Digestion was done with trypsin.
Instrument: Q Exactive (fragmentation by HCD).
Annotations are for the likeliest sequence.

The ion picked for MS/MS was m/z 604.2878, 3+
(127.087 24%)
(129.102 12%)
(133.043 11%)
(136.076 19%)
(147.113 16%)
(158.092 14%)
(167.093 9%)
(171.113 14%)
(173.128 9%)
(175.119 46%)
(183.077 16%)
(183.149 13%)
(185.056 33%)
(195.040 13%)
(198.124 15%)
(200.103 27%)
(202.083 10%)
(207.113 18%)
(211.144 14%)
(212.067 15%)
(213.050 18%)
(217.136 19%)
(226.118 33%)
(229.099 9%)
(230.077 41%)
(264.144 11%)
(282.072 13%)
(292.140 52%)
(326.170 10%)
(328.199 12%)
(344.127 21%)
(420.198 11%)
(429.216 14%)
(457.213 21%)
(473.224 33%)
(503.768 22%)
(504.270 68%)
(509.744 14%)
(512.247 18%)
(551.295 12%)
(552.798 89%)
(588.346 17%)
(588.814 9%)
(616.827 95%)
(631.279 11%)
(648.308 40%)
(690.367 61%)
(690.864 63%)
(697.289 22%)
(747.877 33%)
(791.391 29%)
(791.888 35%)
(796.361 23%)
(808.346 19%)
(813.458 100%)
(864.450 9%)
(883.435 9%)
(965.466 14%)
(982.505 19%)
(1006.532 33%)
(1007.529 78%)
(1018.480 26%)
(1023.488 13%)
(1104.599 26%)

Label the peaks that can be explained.
m/z 158.092: y1-NH3
m/z 175.119: y1
m/z 198.124: internal-PQ-CO
m/z 202.083: a2
m/z 212.067: b2-H2O
m/z 213.050: b2-NH3
m/z 226.118: internal-PQ
m/z 230.077: b2
m/z 264.144: internal-PH[Carbamidomethyl]-CO
m/z 292.140: internal-PH[Carbamidomethyl]
m/z 420.198: internal-H[Carbamidomethyl]PQ
m/z 504.270: y8²⁺
m/z 552.798: y9²⁺
m/z 588.346: y5
m/z 616.827: y11²⁺
m/z 690.367: y12²⁺
m/z 690.864: y12²⁺ isotope
m/z 747.877: y13²⁺
m/z 791.391: y14²⁺
m/z 791.888: y14²⁺ isotope
m/z 813.458: y7
m/z 1007.529: y8
m/z 1104.599: y9

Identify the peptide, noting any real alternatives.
{"DNSDFGAPH[Carbamidomethyl]PQVQSVR": "90%"}

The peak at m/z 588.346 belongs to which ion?
The ion y5 gives the peak at m/z 588.346; it corresponds to the last 5 residues (VQSVR), charge 1+.

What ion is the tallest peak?
The ion observed at m/z 813.458 is y7. It represents the last 7 residues (PQVQSVR), charge 1+.

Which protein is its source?
Beta-crystallin B2 (Crybb2, P62696), residues 173 to 188.